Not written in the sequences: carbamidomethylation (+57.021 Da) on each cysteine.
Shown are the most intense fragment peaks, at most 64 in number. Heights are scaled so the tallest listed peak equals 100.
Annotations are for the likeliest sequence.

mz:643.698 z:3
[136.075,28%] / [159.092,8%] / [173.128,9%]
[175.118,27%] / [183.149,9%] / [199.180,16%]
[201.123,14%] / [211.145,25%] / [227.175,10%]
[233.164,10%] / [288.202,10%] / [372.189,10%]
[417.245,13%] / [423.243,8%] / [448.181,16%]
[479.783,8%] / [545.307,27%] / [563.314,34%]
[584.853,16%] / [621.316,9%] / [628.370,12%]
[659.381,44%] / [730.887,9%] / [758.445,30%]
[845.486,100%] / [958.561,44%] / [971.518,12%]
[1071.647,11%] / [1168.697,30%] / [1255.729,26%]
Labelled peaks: 175.118 y1 +R, 288.202 y2 +L, 417.245 y3 +E, 659.381 y4 +K(gg), 758.445 y5 +V, 845.486 y6 +S, 423.243 y6++, 958.561 y7 +L, 479.783 y7++, 1071.647 y8 +L, 1168.697 y9 +P, 584.853 y9++, 1255.729 y10 +S, 628.370 y10++, 448.181 b4, 971.518 b9, 173.128 int. IS-CO, 183.149 int. PL-CO, 199.180 int. II-CO, 201.123 int. IS, 211.145 int. PL, 227.175 int. II
Suggested sequence: FGQDIISPLLSVK(gg)ELR [99%]
Modifications: a diglycine remnant of ubiquitin on K13
Calculated mass: 1928.0731 Da
Explained intensity: 78%
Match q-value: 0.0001
Species: Mus musculus

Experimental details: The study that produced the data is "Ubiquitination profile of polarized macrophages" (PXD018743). The sample material stems from Mus musculus. The sample: material: macrophages; treatment: lipopolysaccharide; extract: K-ε-GG ubiquitin remnant peptide enrichment. The digest was prepared with trypsin. Spectra were recorded on Q Exactive using HCD fragmentation.